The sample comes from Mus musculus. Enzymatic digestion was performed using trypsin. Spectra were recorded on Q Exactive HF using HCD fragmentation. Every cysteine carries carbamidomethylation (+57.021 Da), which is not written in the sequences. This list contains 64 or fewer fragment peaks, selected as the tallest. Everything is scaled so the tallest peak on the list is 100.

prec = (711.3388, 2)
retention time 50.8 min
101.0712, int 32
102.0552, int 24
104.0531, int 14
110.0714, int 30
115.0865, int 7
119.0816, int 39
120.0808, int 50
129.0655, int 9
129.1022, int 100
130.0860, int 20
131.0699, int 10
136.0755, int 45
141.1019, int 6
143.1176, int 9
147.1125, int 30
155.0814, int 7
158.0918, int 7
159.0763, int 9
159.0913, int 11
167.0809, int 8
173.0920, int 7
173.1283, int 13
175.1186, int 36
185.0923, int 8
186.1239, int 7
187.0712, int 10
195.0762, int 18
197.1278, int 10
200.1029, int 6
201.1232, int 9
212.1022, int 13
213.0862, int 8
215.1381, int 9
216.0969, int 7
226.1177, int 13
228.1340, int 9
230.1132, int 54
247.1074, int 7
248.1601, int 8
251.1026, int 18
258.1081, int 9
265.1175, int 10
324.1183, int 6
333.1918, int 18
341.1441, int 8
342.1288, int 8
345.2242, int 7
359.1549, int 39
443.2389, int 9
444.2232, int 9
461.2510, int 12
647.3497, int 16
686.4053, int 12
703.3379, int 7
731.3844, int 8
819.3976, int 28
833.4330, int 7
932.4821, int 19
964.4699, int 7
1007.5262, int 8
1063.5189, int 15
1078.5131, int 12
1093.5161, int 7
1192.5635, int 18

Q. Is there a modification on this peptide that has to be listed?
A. No modifications to list.

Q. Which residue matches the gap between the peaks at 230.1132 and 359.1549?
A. Taking the difference yields 129.0417, in agreement with glutamate (E), residue mass 129.0426.

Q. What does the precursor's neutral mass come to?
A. The expression (m/z − 1.00728) × 2 evaluates to 1420.663 Da.

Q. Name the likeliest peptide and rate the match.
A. TQEMLGDSVQWK
Match probability: 0.99

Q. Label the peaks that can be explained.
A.
m/z 101.07: imm(Q)
m/z 102.06: imm(E)
m/z 104.05: imm(M)
m/z 129.10: y(1)-H2O
m/z 130.09: y(1)-NH3
m/z 147.11: y(1)
m/z 159.09: imm(W)
m/z 212.10: b(2)-H2O
m/z 213.09: b(2)-NH3
m/z 230.11: b(2)
m/z 333.19: y(2)
m/z 341.14: b(3)-H2O
m/z 342.13: b(3)-NH3
m/z 359.15: b(3)
m/z 443.24: y(3)-H2O
m/z 444.22: y(3)-NH3
m/z 461.25: y(3)
m/z 647.35: y(5)
m/z 819.40: y(7)
m/z 932.48: y(8)
m/z 1063.52: y(9)
m/z 1192.56: y(10)

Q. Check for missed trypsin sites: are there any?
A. No site was missed.

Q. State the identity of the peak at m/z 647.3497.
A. The ion y(5) gives the peak at m/z 647.3497; it corresponds to the last 5 residues (SVQWK), charge 1+.

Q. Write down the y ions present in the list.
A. y1, y2, y3, y5, y7, y8, y9 and y10.